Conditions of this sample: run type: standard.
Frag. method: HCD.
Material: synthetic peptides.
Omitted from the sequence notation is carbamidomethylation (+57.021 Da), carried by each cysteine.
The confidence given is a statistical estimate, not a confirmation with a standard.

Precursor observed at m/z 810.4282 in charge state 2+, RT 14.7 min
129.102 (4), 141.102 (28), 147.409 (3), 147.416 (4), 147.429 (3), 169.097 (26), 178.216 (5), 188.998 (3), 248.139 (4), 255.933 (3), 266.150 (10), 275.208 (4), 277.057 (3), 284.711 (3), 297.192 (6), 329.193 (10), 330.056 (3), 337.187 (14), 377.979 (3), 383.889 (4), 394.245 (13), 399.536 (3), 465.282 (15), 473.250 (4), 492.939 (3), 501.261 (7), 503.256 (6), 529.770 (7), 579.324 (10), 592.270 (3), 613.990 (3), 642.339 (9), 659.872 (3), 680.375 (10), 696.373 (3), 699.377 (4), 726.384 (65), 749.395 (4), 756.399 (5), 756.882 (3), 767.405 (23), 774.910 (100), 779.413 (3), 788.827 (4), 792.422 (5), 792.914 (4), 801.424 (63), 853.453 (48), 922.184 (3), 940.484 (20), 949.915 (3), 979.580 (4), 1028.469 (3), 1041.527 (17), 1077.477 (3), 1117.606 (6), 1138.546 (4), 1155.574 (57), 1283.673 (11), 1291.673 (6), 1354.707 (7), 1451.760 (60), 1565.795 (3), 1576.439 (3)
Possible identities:
#1 APPAKNTSPGPVSSPGR	near certain
Molecular formula: C69H114N22O23
Calculated monoisotopic mass: 1618.8427 Da
Precursor mass error: -0.5 ppm
Bonds covered: 12 of 16
Order taken from the database: P11-V12, P15-R17
Identified fragments: 329.193 y(3), 503.256 y(5), 699.377 y(7), 756.399 y(8), 853.453 y(9), 940.484 y(10), 1041.527 y(11), 1155.574 y(12), 1283.673 y(13), 642.339 y(13)²⁺, 1354.707 y(14), 1451.760 y(15), 726.384 y(15)²⁺, 774.910 y(16)²⁺, 169.097 b(2), 266.150 b(3), 337.187 b(4), 465.282 b(5), 579.324 b(6), 680.375 b(7), 767.405 b(8), 1117.606 b(12), 1291.673 b(14), 1138.546 y(12)-NH3, 248.139 b(3)-H2O, 749.395 b(8)-H2O, 501.261 b(11)-NH3²⁺, 141.102 a(2), 801.424 p-H2O²⁺, 297.192 int(PAK), 394.245 int(PPAK)